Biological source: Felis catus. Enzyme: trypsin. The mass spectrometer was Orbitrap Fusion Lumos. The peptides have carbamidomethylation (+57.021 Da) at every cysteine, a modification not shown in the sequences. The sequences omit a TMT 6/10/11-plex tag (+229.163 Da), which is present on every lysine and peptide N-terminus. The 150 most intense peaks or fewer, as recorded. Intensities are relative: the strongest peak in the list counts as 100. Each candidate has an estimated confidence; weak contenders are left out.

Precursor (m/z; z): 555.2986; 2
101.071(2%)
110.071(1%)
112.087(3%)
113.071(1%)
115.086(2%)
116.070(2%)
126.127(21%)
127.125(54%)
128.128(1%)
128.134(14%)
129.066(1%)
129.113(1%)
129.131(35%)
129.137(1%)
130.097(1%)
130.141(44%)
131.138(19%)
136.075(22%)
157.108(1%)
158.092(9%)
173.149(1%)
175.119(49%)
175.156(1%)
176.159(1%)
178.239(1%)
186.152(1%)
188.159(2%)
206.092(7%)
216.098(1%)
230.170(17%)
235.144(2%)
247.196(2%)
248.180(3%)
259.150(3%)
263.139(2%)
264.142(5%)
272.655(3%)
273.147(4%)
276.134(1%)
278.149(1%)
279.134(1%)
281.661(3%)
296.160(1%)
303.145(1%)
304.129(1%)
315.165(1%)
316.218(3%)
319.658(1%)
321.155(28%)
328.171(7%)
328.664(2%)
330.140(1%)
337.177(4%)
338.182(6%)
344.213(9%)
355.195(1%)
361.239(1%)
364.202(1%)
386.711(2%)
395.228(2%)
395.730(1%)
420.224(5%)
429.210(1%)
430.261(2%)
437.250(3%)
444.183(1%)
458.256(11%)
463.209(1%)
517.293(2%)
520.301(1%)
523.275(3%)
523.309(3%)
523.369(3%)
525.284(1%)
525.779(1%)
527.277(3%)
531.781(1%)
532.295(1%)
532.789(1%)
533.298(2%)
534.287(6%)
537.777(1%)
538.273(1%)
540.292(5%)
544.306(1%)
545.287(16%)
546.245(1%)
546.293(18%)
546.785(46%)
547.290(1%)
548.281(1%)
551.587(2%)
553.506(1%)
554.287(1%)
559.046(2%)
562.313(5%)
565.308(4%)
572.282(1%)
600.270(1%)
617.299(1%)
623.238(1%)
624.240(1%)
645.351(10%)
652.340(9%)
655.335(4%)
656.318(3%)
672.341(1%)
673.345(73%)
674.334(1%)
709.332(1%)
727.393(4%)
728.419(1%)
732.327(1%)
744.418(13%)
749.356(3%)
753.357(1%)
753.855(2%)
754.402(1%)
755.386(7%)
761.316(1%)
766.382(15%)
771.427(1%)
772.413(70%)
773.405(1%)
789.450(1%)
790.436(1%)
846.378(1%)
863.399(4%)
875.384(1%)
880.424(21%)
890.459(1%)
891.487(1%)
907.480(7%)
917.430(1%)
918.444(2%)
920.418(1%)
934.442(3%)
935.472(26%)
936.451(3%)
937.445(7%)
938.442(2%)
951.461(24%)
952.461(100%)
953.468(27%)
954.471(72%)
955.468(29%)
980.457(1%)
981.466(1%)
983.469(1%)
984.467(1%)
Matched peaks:
* 175.119 = y1 +R
* 338.182 = y2 +Y
* 437.250 = y3 +V
* 565.308 = y4 +Q
* 652.340 = y5 +S
* 766.382 = y6 +N
* 344.213 = b1 +N
* 458.256 = b2 +N
* 545.287 = b3 +S
* 673.345 = b4 +Q
* 772.413 = b5 +V
* 935.472 = b6 +Y
* 157.108 = y1-H2O
* 158.092 = y1-NH3
* 321.155 = y2-NH3
* 420.224 = y3-NH3
* 548.281 = y4-NH3
* 749.356 = y6-NH3
* 527.277 = b3-H2O
* 655.335 = b4-H2O
* 656.318 = b4-NH3
* 754.402 = b5-H2O
* 755.386 = b5-NH3
* 918.444 = b6-NH3
* 316.218 = a1
* 430.261 = a2
* 517.293 = a3
* 645.351 = a4
* 744.418 = a5
* 907.480 = a6
* 546.293 = p-H2O^2+
* 546.785 = p-NH3^2+
* 216.098 = internal SQ
* 235.144 = internal VY-CO
* 263.139 = internal VY
* 315.165 = internal SQV
* 330.140 = internal NSQ
* 429.210 = internal NSQV
* 101.071 = imm Q
* 112.087 = imm R-NH3
* 129.113 = imm R
* 136.075 = imm Y
* 230.170 = whole tag
* 126.127 = reporter
* 127.125 = reporter
* 128.128 = reporter
* 128.134 = reporter
* 129.131 = reporter
* 129.137 = reporter
* 130.141 = reporter
* 131.138 = reporter
* 547.290 = p-NH3^2+ isotope
Best candidate: NNSQVYR (firm, 99%)
Mods: only the fixed ones
Formula: C44[13C]4H77N14[15N]O15
Mass error: -0.1 ppm
Intensity explained: 62%
Bonds covered: 6 of 6
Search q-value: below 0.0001
Species: Felis catus
Observed mass: 1108.583 Da
Order taken from the database: none